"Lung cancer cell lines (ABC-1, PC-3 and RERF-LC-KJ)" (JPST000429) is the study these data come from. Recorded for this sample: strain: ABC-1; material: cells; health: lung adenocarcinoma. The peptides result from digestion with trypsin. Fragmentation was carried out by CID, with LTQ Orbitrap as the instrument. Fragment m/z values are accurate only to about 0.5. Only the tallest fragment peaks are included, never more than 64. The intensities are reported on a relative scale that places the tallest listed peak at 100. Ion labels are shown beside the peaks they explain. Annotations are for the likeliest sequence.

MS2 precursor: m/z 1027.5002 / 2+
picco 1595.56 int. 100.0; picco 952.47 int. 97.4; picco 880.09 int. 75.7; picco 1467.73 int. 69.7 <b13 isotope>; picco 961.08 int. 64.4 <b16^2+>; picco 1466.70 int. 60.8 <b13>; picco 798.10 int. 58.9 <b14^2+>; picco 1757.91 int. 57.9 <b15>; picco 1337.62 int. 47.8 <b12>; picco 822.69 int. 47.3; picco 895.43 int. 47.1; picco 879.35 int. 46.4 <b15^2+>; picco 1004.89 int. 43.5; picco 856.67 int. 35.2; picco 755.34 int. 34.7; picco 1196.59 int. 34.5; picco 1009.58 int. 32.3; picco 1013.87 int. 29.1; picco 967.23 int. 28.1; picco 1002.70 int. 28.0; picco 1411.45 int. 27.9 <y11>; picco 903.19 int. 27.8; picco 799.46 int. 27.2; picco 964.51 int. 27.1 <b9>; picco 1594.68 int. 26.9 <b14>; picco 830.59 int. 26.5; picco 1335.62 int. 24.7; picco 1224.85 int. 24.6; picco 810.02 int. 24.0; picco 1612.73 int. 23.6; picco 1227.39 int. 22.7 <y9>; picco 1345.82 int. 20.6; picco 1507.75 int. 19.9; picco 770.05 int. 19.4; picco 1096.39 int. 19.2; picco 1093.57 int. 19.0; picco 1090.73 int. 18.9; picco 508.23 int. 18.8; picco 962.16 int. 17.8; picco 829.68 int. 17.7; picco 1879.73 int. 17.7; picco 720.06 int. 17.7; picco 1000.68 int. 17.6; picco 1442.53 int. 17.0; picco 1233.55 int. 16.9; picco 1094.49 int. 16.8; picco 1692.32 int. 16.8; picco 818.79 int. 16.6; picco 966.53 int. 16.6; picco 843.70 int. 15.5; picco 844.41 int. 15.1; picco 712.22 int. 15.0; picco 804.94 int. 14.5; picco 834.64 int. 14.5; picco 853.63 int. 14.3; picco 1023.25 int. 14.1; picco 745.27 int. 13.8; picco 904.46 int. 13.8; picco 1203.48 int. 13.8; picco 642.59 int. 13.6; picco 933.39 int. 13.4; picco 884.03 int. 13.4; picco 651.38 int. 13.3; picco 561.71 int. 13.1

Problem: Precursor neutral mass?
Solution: Evaluating 2 × (m/z − 1.00728) gives 2052.986 Da.

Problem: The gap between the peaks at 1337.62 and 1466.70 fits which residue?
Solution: The gap amounts to 129.08; the matching residue is glutamate (E) at residue mass 129.04.

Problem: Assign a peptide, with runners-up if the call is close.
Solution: ITVEEALAHPYLEQYYD [very high, 99%]

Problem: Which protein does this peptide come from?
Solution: Mitogen-activated protein kinase 3 (MAPK3, P27361), residues 319 to 335.

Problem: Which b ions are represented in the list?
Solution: b9, b12, b13, b14, b15 and b16.